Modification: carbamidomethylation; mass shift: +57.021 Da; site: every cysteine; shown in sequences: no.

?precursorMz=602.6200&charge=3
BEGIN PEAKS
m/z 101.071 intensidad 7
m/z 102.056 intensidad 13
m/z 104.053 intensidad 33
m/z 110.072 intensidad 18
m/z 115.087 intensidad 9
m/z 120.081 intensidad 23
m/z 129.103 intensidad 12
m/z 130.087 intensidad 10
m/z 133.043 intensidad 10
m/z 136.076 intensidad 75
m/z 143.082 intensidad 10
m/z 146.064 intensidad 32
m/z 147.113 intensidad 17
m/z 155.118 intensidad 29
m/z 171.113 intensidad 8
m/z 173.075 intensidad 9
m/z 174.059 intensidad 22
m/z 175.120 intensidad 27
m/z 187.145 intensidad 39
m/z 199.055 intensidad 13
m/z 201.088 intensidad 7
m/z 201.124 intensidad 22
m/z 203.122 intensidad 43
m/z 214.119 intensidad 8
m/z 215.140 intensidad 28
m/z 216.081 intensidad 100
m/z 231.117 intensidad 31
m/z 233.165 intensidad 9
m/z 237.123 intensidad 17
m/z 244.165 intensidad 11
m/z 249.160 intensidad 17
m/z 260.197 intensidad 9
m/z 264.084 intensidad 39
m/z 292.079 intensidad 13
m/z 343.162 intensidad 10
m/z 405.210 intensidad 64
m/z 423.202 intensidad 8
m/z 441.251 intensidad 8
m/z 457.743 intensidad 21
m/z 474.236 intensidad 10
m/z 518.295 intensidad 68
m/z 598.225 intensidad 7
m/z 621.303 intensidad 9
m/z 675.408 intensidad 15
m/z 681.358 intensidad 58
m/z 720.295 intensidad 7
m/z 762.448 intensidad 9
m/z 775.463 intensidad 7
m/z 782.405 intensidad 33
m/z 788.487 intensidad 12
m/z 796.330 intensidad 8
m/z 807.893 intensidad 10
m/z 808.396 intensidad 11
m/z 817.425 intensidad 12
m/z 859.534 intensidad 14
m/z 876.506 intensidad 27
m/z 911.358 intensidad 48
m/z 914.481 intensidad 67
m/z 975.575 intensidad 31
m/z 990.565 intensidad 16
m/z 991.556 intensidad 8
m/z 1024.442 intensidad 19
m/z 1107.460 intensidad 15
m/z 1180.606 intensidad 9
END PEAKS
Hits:
  [Acetyl]-MEEGHGLDLTYITER: 99%
Chemical formula: C77H120N20O28S
Calculated mass: 1804.8302 Da
Precursor error: +4.4 ppm
Explained intensity: 39%
Cleavages seen: 8 of 14
Source protein: Tensin-3 (TNS3, Q68CZ2)
Species: Homo sapiens
Annotation:
ion	m/z
imm Y	136.076
y4	518.295
y3	405.210
y5	681.358
b8	911.358
y6	782.405
imm M	104.053
a1	146.064
y1	175.120
b1	174.059
b9	1024.442
imm H	110.072
imm E	102.056
y14-18^2+ M+1	808.396
y14-18^2+	807.893
HGLD internal	423.202
b7	796.330

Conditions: Source species: Homo sapiens. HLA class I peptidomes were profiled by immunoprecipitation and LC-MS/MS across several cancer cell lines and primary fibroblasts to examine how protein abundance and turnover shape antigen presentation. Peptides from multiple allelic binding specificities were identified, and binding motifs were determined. Sample conditions: material: cells; extract: HLA class I bound peptides (immunoprecipitation); fraction: SCX fraction 1. Peptides were fragmented with HCD.